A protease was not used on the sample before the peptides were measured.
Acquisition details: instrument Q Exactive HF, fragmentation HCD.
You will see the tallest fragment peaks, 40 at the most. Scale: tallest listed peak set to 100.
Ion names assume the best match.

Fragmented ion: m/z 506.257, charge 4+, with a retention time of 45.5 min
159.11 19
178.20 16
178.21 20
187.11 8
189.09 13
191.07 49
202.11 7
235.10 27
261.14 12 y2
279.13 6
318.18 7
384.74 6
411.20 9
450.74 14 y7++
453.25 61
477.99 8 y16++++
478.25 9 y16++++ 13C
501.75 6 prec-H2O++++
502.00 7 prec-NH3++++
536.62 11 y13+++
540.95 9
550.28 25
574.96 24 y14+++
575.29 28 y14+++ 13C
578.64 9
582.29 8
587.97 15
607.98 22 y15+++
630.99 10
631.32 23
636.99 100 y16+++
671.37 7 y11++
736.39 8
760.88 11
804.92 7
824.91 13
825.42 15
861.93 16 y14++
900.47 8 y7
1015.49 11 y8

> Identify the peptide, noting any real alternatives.
(+42.01)-ASVDHEKVVDFARHQLE, probability 0.99